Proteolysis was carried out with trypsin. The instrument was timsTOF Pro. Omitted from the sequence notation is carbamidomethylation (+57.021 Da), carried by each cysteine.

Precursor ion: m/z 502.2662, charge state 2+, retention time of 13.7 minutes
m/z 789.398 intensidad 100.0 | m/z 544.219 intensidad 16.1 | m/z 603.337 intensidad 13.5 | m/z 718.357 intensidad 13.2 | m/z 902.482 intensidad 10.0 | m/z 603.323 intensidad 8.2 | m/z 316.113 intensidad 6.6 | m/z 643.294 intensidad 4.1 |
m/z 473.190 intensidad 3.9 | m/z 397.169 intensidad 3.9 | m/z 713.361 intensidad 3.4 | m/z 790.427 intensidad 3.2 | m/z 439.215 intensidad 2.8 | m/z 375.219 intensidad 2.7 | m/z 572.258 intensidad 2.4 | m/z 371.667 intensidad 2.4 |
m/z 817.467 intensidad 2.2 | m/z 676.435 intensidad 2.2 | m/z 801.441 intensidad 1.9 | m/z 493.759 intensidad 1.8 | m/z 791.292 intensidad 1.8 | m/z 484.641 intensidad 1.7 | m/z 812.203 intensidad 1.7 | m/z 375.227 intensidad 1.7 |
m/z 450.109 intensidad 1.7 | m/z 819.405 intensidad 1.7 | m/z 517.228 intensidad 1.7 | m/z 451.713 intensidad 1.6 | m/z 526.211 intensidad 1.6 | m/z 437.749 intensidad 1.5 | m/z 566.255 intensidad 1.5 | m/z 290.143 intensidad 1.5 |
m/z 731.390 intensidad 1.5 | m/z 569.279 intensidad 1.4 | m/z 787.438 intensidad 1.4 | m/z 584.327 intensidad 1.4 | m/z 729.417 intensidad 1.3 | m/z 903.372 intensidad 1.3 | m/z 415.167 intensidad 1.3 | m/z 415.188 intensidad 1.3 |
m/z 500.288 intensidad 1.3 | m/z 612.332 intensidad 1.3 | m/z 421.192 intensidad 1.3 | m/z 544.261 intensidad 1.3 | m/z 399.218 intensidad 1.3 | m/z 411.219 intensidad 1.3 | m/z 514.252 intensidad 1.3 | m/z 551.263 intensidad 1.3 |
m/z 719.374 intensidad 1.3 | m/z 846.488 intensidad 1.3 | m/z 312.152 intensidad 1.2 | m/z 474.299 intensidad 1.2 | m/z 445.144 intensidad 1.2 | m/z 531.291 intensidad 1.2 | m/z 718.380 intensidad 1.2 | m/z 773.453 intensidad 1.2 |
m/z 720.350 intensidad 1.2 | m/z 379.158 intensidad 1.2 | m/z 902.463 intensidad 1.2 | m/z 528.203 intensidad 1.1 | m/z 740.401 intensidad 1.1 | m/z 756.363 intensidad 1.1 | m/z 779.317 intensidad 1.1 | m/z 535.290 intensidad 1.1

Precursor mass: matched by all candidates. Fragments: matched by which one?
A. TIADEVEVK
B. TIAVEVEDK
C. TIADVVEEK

It is A, TIADEVEVK. Match counts for b and y ions: 6 for A, 3 for B and 4 for C.

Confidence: almost certain, 99%
Interpreted peaks: 375.23 y3, 474.30 y4, 603.34 y5, 718.36 y6, 789.40 y7, 902.48 y8, 493.76 prec-NH3^2, 316.11 internal ADE, 473.19 internal DEVE